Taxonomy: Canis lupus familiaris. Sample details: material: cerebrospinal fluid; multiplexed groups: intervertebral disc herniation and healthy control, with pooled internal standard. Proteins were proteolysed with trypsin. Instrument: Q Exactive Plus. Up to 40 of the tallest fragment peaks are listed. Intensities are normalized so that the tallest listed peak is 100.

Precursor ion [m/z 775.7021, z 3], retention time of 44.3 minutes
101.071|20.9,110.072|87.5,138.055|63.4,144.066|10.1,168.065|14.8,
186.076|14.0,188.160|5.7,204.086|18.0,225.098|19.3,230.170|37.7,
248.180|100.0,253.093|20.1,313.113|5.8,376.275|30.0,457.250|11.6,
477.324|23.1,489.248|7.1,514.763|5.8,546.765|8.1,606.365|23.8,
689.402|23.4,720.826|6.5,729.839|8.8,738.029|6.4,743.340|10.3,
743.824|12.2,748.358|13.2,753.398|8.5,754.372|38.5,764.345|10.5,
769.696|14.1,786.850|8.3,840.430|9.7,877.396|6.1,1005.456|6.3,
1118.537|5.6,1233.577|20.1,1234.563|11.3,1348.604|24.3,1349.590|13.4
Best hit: [TMT6plex]-DSQETSQLDDHSM[Oxidation]ETK[TMT6plex]
Chance of being right: 99%
Elemental formula: C88[13C]8H155N23[15N]2O39S
Error: +0.0 ppm
Neutral mass: 2324.084 Da
Stretches of unproven order: D1-Q7
Peaks accounted for: imm. Q at 101.071, imm. H at 110.072, cleaved tag at 230.170, y(1) at 376.275, y(6)-CH4SO 2+ at 457.250, y(2) at 477.324, y(6) 2+ at 489.248, y(7)-CH4SO 2+ at 514.763, y(7) 2+ at 546.765, y(3) at 606.365, y(4)-CH4SO at 689.402, b(11) 2+ at 743.340, y(4) at 753.398, precursor-CH4SO 3+ at 754.372, precursor-H2O 3+ at 769.696, b(12) 2+ at 786.850, y(5) at 840.430, b(7) at 1005.456, b(8) at 1118.537, b(9) at 1233.577, b(10) at 1348.604